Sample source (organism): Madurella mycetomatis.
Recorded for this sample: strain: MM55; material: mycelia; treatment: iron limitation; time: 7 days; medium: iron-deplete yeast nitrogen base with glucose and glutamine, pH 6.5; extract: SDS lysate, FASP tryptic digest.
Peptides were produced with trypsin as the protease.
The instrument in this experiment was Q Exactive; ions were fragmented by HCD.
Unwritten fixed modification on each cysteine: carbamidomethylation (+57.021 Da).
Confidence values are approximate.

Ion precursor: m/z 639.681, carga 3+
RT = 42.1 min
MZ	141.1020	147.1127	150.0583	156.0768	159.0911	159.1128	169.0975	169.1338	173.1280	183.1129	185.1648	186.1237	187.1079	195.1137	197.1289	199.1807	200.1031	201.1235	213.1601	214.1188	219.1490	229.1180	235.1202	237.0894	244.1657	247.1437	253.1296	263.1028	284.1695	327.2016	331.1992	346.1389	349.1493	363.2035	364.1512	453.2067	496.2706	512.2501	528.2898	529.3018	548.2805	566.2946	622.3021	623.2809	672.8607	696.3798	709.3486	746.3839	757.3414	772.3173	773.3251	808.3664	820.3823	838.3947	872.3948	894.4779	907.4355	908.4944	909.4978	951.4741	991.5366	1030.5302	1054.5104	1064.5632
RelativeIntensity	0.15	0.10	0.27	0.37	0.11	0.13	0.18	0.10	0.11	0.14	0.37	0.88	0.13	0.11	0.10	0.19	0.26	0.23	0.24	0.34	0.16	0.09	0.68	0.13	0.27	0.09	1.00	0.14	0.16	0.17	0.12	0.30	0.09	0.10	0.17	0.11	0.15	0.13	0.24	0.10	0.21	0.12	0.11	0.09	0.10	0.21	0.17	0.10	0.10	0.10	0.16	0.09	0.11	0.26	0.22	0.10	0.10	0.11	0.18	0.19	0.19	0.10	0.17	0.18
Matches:
- LVYTPPPASPPTPAPFHK (confidence 90%)
Theoretical neutral mass: 1916.0196 Da
Intensity explained: 16%
Bonds covered: 7 of 17
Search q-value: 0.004
Source protein: MICOS complex subunit MIC12 (MMYC01_203234, A0A175W6E9)
Termini: one end was not made by the enzyme
Identified fragments:
147.11: y1
284.17: y2
528.29: y4
696.38: y6
894.48: y8
991.54: y9
496.27: y9(2+)
213.16: b2
566.29: y11-H2O(2+)
908.49: b9-H2O
185.16: a2